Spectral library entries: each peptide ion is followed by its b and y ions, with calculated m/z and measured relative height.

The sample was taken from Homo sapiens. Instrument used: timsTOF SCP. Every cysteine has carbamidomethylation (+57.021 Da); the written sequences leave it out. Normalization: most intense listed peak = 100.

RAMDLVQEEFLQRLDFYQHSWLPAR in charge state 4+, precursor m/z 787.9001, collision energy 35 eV
- 1078.036:79 b17++
- 1072.509:24 b9
- 866.463:64 y7
- 729.404:56 y6
- 652.830:69 y10++
- 642.372:55 y5
- 579.296:61 y9++
- 433.735:100 y7++
- 343.209:65 y3

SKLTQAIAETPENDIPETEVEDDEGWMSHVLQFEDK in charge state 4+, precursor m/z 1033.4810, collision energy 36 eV
- 1676.762:4 b30++
- 1260.547:21 y21++
- 1212.021:47 y20++
- 1147.500:28 y19++
- 1043.573:33 b10
- 1034.508:29 b19++
- 942.525:4 b9
- 919.463:58 b17++
- 806.415:38 b15++
- 749.873:100 b14++
- 742.446:31 b7
- 692.359:32 b13++
- 635.338:33 b12++
- 629.362:70 b6
- 558.325:63 b5
- 522.290:44 b10++
- 471.766:42 b9++
- 407.245:43 b8++
- 391.182:38 y3

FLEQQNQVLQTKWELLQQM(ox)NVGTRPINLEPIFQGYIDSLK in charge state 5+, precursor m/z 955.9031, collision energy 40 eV
- 1280.688:27 y11
- 1258.634:39 b20++
- 1100.573:27 b9
- 1081.086:48 y19++
- 1070.552:36 y9
- 1000.036:47 b16++
- 923.483:43 y8
- 888.421:29 b7
- 875.475:63 y15++
- 795.425:27 y7
- 738.403:28 y6
- 640.848:100 y11++
- 575.340:44 y5
- 518.261:22 b4
- 462.245:31 y8++
- 260.197:60 y2